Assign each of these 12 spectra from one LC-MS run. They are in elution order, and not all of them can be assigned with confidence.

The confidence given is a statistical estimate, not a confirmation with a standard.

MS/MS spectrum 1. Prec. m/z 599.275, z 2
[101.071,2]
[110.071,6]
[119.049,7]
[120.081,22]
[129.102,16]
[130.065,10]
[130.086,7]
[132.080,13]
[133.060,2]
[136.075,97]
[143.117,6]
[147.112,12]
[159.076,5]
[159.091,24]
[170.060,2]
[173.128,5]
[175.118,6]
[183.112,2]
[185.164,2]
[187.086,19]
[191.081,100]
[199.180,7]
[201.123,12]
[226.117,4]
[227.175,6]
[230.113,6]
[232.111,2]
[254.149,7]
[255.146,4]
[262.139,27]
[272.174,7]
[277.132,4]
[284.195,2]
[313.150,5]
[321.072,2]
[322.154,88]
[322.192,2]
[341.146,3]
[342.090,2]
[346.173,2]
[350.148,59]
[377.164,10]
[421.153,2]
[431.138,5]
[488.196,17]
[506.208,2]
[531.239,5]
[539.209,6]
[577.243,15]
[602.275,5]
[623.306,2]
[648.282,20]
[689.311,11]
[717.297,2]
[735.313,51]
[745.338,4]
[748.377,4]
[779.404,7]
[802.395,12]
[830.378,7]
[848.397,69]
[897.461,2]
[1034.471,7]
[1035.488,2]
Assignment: YWLSAAT(+27.99)DDK
Est. probability: 90%
Chemical formula: C54H76N12O19
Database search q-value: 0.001
Organism: Dictyostelium discoideum
Assigned peaks: immonium Y at 136.075; a2 at 322.154; y8 at 848.397; b2 at 350.148; y7 at 735.313; y2 at 262.139; immonium W at 159.091; y6 at 648.282; y4-H2O at 488.196; y1-H2O at 129.102; y5 at 577.243; internal LS at 201.123; y1 at 147.112; y3 at 377.164; y1-NH3 at 130.086; y9 at 1034.471; y8-H2O at 830.378; internal SAA at 230.113; internal LS-CO at 173.128; internal AT(+27.99)DD at 431.138; internal SA at 159.076; internal LS-H2O at 183.112; y4 at 506.208; y7-H2O at 717.297

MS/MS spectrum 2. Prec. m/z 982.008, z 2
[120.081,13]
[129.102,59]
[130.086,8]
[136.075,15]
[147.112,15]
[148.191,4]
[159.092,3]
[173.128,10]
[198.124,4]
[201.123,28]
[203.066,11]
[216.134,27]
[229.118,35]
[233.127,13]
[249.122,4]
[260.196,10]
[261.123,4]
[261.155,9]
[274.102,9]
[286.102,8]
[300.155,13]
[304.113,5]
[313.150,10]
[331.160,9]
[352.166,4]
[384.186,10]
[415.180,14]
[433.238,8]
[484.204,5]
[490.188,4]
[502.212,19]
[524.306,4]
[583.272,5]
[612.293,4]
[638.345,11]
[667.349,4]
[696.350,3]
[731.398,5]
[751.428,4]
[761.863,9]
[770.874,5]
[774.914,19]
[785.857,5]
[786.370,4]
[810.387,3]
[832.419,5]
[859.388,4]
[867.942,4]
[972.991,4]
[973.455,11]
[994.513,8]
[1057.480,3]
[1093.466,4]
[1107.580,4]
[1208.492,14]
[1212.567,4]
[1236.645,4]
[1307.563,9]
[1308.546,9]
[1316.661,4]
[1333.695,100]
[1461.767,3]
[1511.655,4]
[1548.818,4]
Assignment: DLADSKPELD(+57.02)ALNTYLK
Est. probability: 75%
Assigned peaks: y11 at 1333.695; y1-H2O at 129.102; b2 at 229.118; a2 at 201.123; internal SK at 216.134; b5 at 502.212; y13++ at 774.914; immonium Y at 136.075; y1 at 147.112; b4 at 415.180; b3 at 300.155; y5 at 638.345; internal DS at 203.066; y2 at 260.196; internal DSK-H2O at 313.150; b14-H2O++ at 761.863; internal DSK at 331.160; internal ADS at 274.102; y1-NH3 at 130.086; y8 at 994.513; y12++ at 731.398; y14++ at 832.419; internal PELD(+57.02)A at 583.272; b5-H2O at 484.204; b14++ at 770.874; y11-NH3 at 1316.661; y6 at 751.428; b11 at 1212.567; y15++ at 867.942; y11++ at 667.349; b6-H2O at 612.293; y10 at 1236.645; internal SK-H2O at 198.124; prec-H2O++ at 972.991; y4 at 524.306; y13 at 1548.818; internal PELD(+57.02)AL at 696.350

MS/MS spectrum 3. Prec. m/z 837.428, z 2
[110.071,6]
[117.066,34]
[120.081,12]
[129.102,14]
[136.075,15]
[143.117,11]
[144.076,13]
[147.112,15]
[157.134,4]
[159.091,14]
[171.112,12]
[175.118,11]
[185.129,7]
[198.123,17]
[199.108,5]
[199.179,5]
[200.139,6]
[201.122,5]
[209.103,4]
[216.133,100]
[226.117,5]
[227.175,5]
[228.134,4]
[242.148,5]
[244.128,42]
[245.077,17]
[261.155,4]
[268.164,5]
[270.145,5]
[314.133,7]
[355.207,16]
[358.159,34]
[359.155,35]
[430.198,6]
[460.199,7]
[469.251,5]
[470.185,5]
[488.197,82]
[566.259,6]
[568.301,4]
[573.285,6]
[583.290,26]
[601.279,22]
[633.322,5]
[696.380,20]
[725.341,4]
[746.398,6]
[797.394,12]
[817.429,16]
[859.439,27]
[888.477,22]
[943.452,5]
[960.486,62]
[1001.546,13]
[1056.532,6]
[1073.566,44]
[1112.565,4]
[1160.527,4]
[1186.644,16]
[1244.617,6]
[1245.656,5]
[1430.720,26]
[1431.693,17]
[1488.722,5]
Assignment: (+57.02)-SVDELLTYINNHAK
Est. probability: 70%
Assigned peaks: a2 at 216.133; b4 at 488.197; y8 at 960.486; y9 at 1073.566; b2 at 244.128; b3 at 359.155; a1 at 117.066; internal DEL at 358.159; y7 at 859.439; y5 at 583.290; y12 at 1430.720; b5 at 601.279; y6 at 696.380; internal DE at 245.077; y3 at 355.207; y10 at 1186.644; immonium Y at 136.075; y1 at 147.112; y1-H2O at 129.102; b7-H2O at 797.394; a4 at 460.199; immonium H at 110.071; a5 at 573.285; y2-H2O at 200.139; b2-H2O at 226.117; y8-NH3 at 943.452; internal LL-CO at 199.179; y4 at 469.251; b4-H2O at 470.185; internal LL at 227.175; y2-NH3 at 201.122; internal HA at 209.103; internal IN at 228.134

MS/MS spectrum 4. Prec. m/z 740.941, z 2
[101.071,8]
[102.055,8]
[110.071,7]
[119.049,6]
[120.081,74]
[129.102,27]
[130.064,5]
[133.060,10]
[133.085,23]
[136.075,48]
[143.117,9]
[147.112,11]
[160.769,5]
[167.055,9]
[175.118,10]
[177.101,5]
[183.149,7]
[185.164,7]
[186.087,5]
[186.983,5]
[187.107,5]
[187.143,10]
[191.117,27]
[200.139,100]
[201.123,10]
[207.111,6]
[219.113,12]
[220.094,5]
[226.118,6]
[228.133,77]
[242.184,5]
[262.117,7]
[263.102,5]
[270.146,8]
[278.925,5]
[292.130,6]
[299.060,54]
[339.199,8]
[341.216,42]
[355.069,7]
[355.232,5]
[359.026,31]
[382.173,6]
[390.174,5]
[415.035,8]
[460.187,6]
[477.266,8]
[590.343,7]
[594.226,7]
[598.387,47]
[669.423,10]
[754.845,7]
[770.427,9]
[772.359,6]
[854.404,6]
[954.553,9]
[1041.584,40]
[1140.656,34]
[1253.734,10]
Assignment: NILVSD(+57.02)IAPQLLK
Est. probability: 75%
Assigned peaks: a2 at 200.139; b2 at 228.133; y5 at 598.387; b3 at 341.216; y9 at 1041.584; y10 at 1140.656; y1-H2O at 129.102; y1 at 147.112; y6 at 669.423; y11 at 1253.734; y8 at 954.553; internal PQL at 339.199; immonium Q at 101.071; internal QLL at 355.232; y2-H2O at 242.184

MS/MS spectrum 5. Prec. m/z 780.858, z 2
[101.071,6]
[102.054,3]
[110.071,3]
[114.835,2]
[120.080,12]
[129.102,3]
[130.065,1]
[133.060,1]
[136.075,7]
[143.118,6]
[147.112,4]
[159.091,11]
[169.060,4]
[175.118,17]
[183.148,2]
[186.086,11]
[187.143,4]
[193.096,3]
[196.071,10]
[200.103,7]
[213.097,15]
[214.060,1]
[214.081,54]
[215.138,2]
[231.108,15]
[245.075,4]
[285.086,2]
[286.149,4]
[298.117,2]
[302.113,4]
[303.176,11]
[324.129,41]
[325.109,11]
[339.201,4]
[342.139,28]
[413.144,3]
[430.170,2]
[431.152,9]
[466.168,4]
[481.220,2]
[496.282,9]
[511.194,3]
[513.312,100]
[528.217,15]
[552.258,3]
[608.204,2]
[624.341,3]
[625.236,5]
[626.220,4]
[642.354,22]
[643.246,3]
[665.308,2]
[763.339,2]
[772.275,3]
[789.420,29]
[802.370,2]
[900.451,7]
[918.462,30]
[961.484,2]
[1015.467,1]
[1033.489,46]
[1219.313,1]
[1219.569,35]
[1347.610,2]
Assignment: (+27.99)-NAQWDEFEPIQR
Est. probability: 70%
Assigned peaks: y4 at 513.312; b2 at 214.081; y8 at 1033.489; b3-H2O at 324.129; y9 at 1219.569; y7 at 918.462; y6 at 789.420; b3 at 342.139; y5 at 642.354; y1 at 175.118; b4 at 528.217; immonium F at 120.080; y2 at 303.176; a2 at 186.086; immonium W at 159.091; b3-NH3 at 325.109; b2-H2O at 196.071; internal WDE at 431.152; y4-NH3 at 496.282; internal AQ at 200.103; y7-H2O at 900.451; immonium Q at 101.071; b5-H2O at 625.236; b5-NH3 at 626.220; internal WD at 302.113; internal DE at 245.075; internal PIQ at 339.201; y2-NH3 at 286.149; y5-H2O at 624.341; immonium E at 102.054; internal WDE-H2O at 413.144; b5 at 643.246; b4-NH3 at 511.194; y10-H2O++ at 665.308; internal QWD at 430.170

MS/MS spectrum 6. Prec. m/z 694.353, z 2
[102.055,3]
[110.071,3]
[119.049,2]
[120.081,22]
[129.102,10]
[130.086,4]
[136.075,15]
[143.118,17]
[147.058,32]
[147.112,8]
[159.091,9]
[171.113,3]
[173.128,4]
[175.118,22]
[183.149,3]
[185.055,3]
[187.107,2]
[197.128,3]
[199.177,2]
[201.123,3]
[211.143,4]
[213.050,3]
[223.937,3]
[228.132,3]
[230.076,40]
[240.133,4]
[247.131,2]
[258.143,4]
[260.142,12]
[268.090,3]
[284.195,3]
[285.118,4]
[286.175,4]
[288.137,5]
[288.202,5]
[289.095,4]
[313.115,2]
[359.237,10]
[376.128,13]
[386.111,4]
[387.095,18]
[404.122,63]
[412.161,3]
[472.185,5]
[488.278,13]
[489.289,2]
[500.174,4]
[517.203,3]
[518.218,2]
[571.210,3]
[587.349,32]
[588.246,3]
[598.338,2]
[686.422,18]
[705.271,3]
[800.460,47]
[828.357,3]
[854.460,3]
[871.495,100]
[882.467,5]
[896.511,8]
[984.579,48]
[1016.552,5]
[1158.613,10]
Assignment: no confident match

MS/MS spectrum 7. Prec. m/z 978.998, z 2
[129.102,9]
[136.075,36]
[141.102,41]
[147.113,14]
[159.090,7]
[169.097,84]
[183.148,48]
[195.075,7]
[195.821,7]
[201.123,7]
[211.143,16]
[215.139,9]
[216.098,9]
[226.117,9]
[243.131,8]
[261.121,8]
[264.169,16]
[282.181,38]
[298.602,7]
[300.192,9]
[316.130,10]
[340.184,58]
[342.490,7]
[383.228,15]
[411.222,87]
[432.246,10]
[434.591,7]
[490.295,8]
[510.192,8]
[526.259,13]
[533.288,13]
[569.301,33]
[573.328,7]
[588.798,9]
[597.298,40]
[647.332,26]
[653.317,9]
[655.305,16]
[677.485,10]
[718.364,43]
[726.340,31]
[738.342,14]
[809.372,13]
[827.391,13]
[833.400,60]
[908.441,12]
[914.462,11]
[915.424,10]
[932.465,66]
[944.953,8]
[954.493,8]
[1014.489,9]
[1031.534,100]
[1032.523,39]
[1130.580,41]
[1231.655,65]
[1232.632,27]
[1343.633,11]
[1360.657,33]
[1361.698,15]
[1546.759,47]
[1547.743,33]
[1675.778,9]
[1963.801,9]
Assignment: APIEWETVVVDANTGIS(+27.99)K
Est. probability: 80%
Alternatives: APIEWETVVVDANT(+27.99)GISK, probability 5%
These differ only in where the modification sits.
Organism: Dictyostelium discoideum
Assigned peaks (top candidate): y10 at 1031.534; b4 at 411.222; b2 at 169.097; y9 at 932.465; y12 at 1231.655; y8 at 833.400; internal PIE at 340.184; internal PI-CO at 183.148; y14 at 1546.759; y7 at 718.364; a2 at 141.102; b5 at 597.298; b3 at 282.181; b6 at 726.340; y6 at 647.332; internal PI at 211.143; internal PIEWE at 655.305; b3-H2O at 264.169; a4 at 383.228; y1 at 147.113; b7 at 827.391; b7-H2O at 809.372; y5 at 533.288; b8-H2O at 908.441; y9-H2O at 914.462; y4 at 432.246; internal EW at 316.130; y9-NH3 at 915.424; internal IE-CO at 215.139; internal TVV at 300.192; internal NT at 216.098; y1-H2O at 129.102; internal IE at 243.131; immonium W at 159.090; internal TV at 201.123

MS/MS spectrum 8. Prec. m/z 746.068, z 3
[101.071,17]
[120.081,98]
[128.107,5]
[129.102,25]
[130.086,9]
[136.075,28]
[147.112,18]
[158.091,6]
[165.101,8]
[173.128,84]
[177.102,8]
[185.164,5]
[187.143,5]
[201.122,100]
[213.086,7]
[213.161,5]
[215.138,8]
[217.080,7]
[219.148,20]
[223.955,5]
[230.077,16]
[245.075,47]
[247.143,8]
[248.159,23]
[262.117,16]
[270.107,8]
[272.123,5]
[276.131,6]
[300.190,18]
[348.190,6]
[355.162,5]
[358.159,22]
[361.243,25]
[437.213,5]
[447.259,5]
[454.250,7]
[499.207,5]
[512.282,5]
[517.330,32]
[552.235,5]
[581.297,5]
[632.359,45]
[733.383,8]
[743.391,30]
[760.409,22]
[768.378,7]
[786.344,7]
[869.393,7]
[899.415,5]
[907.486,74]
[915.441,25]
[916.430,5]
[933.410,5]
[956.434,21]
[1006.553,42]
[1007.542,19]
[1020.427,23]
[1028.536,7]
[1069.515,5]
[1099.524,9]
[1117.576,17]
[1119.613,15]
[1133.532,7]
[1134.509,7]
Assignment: TVVFTQGPDATLVFQN(+0.98)GVLTK
Est. probability: 99%
Chemical formula: C102H162N24O32
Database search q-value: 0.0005
Organism: Dictyostelium discoideum
Assigned peaks: b2 at 201.122; immonium F at 120.081; a2 at 173.128; y8 at 907.486; y6 at 632.359; y9 at 1006.553; y5 at 517.330; y7-NH3 at 743.391; y1-H2O at 129.102; y3 at 361.243; y2 at 248.159; y7 at 760.409; internal VF-CO at 219.148; b3 at 300.190; y1 at 147.112; immonium Q at 101.071; y1-NH3 at 130.086; b11-H2O at 1099.524; internal VF at 247.143; internal TL at 215.138; internal GPD at 270.107; b7 at 733.383; y8++ at 454.250; internal PD at 213.086; internal FQ at 276.131; internal VFT at 348.190; internal TL-CO at 187.143; internal N(+0.98)GV at 272.123; b4 at 447.259

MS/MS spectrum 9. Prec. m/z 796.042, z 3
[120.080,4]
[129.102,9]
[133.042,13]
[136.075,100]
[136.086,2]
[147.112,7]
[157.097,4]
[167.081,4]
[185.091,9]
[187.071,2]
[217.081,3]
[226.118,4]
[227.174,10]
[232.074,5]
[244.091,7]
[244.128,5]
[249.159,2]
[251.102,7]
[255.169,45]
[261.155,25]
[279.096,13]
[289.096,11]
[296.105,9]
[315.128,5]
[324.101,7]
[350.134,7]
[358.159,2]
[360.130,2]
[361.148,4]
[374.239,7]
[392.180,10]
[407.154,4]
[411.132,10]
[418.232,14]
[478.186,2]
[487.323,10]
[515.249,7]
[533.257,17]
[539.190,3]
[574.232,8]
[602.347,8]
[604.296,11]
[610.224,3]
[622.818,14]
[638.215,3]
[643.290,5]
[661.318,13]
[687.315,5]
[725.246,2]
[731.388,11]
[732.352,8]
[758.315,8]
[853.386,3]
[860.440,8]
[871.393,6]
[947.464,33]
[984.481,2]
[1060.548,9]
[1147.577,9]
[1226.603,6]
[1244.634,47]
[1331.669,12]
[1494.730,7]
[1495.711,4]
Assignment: (+27.99)-IIYDAGAC(+57.02)YSPSISEEDLINK
Est. probability: 85%
Chemical formula: C104H160N24O38S
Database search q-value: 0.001
Organism: Dictyostelium discoideum
Assigned peaks: immonium Y at 136.075; y11 at 1244.634; b2 at 255.169; y8 at 947.464; y2 at 261.155; b4 at 533.257; b3 at 418.232; y11++ at 622.818; b6 at 661.318; internal YD at 279.096; immonium C(cam) at 133.042; y12 at 1331.669; internal GAC(+57.02) at 289.096; b5 at 604.296; y6 at 731.388; internal IYD at 392.180; internal C(+57.02)YS at 411.132; y4 at 487.323; a2 at 227.174; internal SP at 185.091; y1-H2O at 129.102; y10 at 1147.577; internal C(+57.02)Y-CO at 296.105; y9 at 1060.548; b7 at 732.352; y5 at 602.347; y7 at 860.440; internal YDA at 350.134; y3 at 374.239; b4-H2O at 515.249; y1 at 147.112; internal YS at 251.102; internal C(+57.02)Y at 324.101; internal DAG at 244.091; y13 at 1494.730; y2-NH3 at 244.128; internal AC(+57.02) at 232.074; internal DAGA at 315.128; internal PSISEE at 643.290; internal SP-H2O at 167.081; internal YDAG at 407.154; internal SP-CO at 157.097; internal SE at 217.081; internal DA at 187.071; internal AGAC(+57.02) at 360.130; internal EDL at 358.159

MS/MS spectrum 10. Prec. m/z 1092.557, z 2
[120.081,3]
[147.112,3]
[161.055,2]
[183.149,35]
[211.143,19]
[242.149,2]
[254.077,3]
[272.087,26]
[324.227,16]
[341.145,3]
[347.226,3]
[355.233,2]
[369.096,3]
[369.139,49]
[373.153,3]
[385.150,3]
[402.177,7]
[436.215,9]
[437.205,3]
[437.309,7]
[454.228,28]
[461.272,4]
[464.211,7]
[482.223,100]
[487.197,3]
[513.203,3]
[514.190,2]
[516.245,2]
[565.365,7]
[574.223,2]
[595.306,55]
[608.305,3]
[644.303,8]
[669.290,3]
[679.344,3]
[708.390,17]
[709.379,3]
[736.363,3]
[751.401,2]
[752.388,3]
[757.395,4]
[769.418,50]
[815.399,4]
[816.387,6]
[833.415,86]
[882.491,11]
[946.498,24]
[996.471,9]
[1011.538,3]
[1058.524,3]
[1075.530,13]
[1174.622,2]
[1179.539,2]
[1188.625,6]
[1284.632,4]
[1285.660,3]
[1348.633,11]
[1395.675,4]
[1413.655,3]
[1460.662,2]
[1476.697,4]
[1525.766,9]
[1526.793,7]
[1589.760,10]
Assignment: (+27.99)-DQPIILQC(+57.02)LELPGAM(+15.99)NSLK
Est. probability: 90%
Chemical formula: C94H158N24O31S2
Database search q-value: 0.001
Organism: Dictyostelium discoideum
Assigned peaks: b4 at 482.223; y8 at 833.415; b5 at 595.306; y8-CH4SO at 769.418; b3 at 369.139; internal PI-CO at 183.149; a4 at 454.228; b2 at 272.087; y9 at 946.498; internal PI at 211.143; b6 at 708.390; internal PII at 324.227; b8 at 996.471; internal PIILQ at 565.365; internal PIIL at 437.309; internal LQC(+57.02) at 402.177; b4-H2O at 464.211; y8-NH3 at 816.387; y11 at 1188.625; y4 at 461.272; y8-H2O at 815.399; y1 at 147.112; y10-CH4SO at 1011.538; b2-H2O at 254.077; a3 at 341.145; y5 at 608.305; y3 at 347.226; y10-NH3 at 1058.524; internal PGAM(+15.99)N at 487.197; y7 at 736.363; y6 at 679.344; internal PGAM(+15.99) at 373.153; internal C(+57.02)LEL at 516.245; internal LQ at 242.149; internal PGAM(+15.99)NS at 574.223; internal ILQ at 355.233

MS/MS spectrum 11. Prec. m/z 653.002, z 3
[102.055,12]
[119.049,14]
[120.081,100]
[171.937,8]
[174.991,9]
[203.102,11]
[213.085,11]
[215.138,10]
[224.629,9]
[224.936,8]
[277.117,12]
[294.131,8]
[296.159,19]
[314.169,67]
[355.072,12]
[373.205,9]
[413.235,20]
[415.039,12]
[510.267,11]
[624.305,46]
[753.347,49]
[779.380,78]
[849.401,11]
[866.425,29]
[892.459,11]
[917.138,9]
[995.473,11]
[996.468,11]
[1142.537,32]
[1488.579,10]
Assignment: TTGIIETVFEIQ(+0.98)NSTFR
Est. probability: 98%
Chemical formula: C87H137N21O30
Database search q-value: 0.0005
Organism: Dictyostelium discoideum
Assigned peaks: immonium F at 120.081; y6 at 753.347; y5 at 624.305; y9 at 1142.537; y7 at 866.425; internal GIIE at 413.235; internal FE at 277.117; immonium E at 102.055; y4 at 510.267; y8 13C at 996.468; y7-NH3 at 849.401; y8 at 995.473; b2 at 203.102; b4 at 373.205

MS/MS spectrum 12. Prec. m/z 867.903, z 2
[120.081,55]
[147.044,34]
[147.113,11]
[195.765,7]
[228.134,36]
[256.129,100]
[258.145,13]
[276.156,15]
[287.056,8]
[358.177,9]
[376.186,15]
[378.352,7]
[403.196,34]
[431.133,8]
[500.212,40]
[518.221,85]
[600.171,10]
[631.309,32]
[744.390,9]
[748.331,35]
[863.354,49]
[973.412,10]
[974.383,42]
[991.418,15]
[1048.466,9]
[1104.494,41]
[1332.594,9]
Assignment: (+27.99)-NLFDLLQDDEEVEK
Est. probability: 90%
Chemical formula: C75H115N17O30
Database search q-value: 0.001
Organism: Dictyostelium discoideum
Assigned peaks: b2 at 256.129; b4 at 518.221; immonium F at 120.081; y7 at 863.354; y8-NH3 at 974.383; y9 at 1104.494; b4-H2O at 500.212; a2 at 228.134; y6 at 748.331; b3 at 403.196; b5 at 631.309; y8 at 991.418; y2 at 276.156; internal LFD at 376.186; y2-H2O at 258.145; y1 at 147.113; y8-H2O at 973.412; b6 at 744.390; y11 at 1332.594

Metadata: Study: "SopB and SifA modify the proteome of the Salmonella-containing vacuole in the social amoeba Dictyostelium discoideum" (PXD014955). Species listed for the study: Dictyostelium discoideum and Salmonella enterica subsp. enterica serovar Typhimurium str. 14028S. Recorded for this sample: fraction: gel slice 7. Proteolysis was carried out with trypsin. The peptide ions were fragmented by HCD; the mass spectrometer was Q Exactive.